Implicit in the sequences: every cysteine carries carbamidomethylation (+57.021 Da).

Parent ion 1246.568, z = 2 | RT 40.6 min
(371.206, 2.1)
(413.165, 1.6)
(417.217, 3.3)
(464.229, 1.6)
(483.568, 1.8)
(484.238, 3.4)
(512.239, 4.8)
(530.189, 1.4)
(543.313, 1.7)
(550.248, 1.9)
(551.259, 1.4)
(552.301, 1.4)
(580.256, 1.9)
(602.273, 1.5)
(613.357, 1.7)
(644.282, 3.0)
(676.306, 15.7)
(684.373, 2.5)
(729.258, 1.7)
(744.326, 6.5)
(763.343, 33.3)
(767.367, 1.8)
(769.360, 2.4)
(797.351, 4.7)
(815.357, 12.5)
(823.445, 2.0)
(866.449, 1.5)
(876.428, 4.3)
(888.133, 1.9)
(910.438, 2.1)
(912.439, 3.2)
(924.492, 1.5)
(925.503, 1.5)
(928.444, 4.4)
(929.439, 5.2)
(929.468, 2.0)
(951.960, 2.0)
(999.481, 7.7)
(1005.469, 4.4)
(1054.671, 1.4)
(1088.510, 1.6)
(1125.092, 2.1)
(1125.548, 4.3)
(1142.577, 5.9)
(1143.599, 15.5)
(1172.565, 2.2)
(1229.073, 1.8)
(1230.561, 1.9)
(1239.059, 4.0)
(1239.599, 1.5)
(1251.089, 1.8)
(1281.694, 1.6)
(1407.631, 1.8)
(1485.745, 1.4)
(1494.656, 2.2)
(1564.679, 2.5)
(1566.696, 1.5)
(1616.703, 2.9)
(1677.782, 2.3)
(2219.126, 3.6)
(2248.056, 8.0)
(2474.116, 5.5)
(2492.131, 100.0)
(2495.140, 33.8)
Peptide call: DEPAVMTALASNDTAEISPDAMSR
Match probability: 99%
Mods: none
Chemical formula: C101H166N28O41S2
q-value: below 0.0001
Protein's organism: Caulobacter vibrioides
Peak labels:
464.229 → y4
676.306 → y6
763.343 → y7
876.428 → y8
1005.469 → y9
1564.679 → y15
1677.782 → y16
2248.056 → y22
413.165 → b4
512.239 → b5
744.326 → b7
815.357 → b8
928.444 → b9
999.481 → b10
1616.703 → b16
797.351 → b8-H2O
910.438 → b9-H2O
484.238 → a5
2492.131 → parent
417.217 → internal MTAL
929.439 → b9+i

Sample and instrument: Source organism: Caulobacter vibrioides NA1000. Conditions of this sample: strain: NA1000; material: whole cells. Protease for the digest: trypsin. Acquired on timsTOF Pro.